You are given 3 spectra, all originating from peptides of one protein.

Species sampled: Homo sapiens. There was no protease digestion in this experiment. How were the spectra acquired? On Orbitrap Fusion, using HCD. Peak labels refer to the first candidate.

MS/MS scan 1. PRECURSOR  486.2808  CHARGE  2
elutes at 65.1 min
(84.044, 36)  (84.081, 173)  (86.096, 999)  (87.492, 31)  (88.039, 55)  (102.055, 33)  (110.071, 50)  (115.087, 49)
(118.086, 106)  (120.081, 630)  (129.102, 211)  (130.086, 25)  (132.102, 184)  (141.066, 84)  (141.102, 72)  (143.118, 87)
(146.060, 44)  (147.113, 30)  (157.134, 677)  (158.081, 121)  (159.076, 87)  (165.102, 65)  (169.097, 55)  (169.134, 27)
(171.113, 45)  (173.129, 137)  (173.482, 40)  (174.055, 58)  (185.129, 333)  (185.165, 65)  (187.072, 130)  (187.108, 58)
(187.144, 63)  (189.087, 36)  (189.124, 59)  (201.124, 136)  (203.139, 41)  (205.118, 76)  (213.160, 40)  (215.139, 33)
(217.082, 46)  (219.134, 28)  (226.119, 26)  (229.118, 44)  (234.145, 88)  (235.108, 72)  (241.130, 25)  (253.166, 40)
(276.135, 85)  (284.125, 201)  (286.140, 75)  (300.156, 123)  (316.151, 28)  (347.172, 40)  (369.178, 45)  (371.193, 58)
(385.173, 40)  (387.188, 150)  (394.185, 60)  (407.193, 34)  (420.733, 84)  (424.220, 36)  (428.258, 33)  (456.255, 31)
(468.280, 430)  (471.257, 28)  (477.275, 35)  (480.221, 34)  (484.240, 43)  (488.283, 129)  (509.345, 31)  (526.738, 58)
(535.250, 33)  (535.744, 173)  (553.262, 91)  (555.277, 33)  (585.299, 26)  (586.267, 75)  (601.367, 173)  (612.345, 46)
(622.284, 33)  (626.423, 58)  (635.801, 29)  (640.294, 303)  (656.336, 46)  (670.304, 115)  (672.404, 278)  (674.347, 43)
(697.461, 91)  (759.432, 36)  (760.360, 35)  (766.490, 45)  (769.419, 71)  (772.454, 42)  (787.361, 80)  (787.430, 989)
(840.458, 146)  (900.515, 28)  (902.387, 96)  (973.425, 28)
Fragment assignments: y1+ +L = 132.102; y2+ +A = 203.139; y4+ +RE = 488.283; y5+ +I = 601.367; y6+ +A = 672.404; y7+ +D = 787.430; y8+ +L = 900.515; b2+ +AL = 185.129; b3+ +D = 300.156; b4+ +A = 371.193; b7+ +IRE = 769.419; b8+ +A = 840.458; b8++ = 420.733; y4-NH3+ = 471.257; a2+ = 157.134; precursor-H2O++ = 477.275; DA-CO internal = 159.076; DA internal = 187.072; LD-CO internal = 201.124; LD internal = 229.118; DAIR internal = 456.255; imm(E-H2O) = 84.044; imm(L/I) = 86.096; imm(D) = 88.039; imm(E) = 102.055
Proposed peptide: ALDAIREAL
Match confidence: near certain
Alternatives: none in contention

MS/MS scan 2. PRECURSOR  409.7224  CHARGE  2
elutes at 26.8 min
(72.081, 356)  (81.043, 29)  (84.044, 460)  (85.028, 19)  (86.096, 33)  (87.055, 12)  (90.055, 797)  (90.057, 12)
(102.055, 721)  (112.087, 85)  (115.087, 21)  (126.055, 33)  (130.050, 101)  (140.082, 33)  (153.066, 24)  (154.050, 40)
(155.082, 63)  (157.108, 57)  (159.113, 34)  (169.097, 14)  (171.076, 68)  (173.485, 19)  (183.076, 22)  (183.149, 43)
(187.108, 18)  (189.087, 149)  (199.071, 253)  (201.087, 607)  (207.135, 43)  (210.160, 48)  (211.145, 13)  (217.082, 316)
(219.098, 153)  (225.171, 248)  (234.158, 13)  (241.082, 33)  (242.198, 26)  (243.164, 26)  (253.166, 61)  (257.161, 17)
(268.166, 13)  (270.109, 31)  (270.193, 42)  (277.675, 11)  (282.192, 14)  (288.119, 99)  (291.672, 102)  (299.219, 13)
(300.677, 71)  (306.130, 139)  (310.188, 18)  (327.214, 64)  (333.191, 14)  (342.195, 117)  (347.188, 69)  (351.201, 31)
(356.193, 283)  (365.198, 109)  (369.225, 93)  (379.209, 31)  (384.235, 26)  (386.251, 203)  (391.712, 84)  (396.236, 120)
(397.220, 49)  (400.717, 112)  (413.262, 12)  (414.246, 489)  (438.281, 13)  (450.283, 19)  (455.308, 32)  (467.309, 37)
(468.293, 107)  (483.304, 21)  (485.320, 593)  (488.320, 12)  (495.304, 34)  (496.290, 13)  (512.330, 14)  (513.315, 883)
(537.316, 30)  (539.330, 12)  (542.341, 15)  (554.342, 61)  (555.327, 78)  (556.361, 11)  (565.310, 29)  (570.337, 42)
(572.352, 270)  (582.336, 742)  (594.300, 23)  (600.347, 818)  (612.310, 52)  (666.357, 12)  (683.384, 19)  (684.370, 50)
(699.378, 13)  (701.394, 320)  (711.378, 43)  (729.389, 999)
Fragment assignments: y1+ +A = 90.055; y2+ +E = 219.098; y3+ +S = 306.130; b2+ +RL = 270.193; b3+ +G = 327.214; b4+ +S = 414.246; b5+ +V = 513.315; b5++ = 257.161; b6+ +S = 600.347; b6++ = 300.677; b7+ +E = 729.389; b7++ = 365.198; y2-H2O+ = 201.087; y3-H2O+ = 288.119; b2-NH3+ = 253.166; b3-NH3+ = 310.188; b4-H2O+ = 396.236; b4-NH3+ = 397.220; b5-H2O+ = 495.304; b5-NH3+ = 496.290; b6-H2O+ = 582.336; b6-H2O++ = 291.672; b7-H2O+ = 711.378; b7-H2O++ = 356.193; a2+ = 242.198; a3+ = 299.219; a4+ = 386.251; a5+ = 485.320; a6+ = 572.352; a7+ = 701.394; precursor-H2O++ = 400.717; SV-CO internal = 159.113; SV-H2O internal = 169.097; SV internal = 187.108; SE-CO internal = 189.087; SE-H2O internal = 199.071; SE internal = 217.082; imm(V) = 72.081; imm(E-H2O) = 84.044; imm(L/I) = 86.096; imm(E) = 102.055; imm(R-NH3) = 112.087
Proposed peptide: RLGSVSEA
Match confidence: near certain
Alternatives: none in contention

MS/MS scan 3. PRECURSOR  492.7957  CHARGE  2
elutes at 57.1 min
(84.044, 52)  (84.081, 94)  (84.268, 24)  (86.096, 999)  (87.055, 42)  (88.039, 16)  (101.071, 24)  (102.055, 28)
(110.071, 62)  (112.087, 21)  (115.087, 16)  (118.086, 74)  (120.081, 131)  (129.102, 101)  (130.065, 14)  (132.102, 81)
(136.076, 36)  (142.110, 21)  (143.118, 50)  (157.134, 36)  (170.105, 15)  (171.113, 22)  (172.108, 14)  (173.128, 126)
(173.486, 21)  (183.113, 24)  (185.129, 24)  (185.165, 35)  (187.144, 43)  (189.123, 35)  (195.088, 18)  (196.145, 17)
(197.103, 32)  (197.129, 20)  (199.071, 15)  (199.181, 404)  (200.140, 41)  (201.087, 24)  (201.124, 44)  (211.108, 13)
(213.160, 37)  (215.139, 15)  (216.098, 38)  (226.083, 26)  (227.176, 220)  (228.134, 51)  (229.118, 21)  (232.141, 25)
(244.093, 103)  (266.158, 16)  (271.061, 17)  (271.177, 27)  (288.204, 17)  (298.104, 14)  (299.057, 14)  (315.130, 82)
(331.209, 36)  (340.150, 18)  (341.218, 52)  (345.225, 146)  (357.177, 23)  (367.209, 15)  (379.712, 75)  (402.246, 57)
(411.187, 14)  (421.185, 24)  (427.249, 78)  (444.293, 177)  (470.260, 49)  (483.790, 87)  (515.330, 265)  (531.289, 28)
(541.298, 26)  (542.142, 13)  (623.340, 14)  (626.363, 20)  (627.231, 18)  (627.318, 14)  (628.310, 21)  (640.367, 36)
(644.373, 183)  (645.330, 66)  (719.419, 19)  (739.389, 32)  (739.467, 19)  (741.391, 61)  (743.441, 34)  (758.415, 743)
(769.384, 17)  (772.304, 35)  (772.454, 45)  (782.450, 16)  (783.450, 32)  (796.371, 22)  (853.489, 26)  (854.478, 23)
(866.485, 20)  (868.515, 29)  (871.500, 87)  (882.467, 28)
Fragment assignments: y1+ +L = 132.102; y2+ +R = 288.204; y3+ +G = 345.225; y4+ +V = 444.293; y5+ +A = 515.330; y6+ +E = 644.373; y7+ +N = 758.415; y7++ = 379.712; y8+ +L = 871.500; b2+ +LL = 227.176; b3+ +N = 341.218; b4+ +E = 470.260; b5+ +A = 541.298; b6+ +V = 640.367; b8+ +GR = 853.489; b8++ = 427.249; y2-NH3+ = 271.177; y6-H2O+ = 626.363; y7-NH3+ = 741.391; y8-NH3+ = 854.478; b6-NH3+ = 623.340; a2+ = 199.181; precursor-H2O++ = 483.790; AV-CO internal = 143.118; AV internal = 171.113; LN-CO internal = 200.140; EA internal = 201.087; NE-CO internal = 216.098; NE-H2O internal = 226.083; LN internal = 228.134; NE internal = 244.093; NEA internal = 315.130; LNE internal = 357.177; imm(E-H2O) = 84.044; imm(L/I) = 86.096; imm(N) = 87.055; imm(E) = 102.055; imm(R-NH3) = 112.087
Proposed peptide: LLNEAVGRL
Match confidence: near certain
Alternatives: none in contention

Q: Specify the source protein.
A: Separin (ESPL1, Q14674).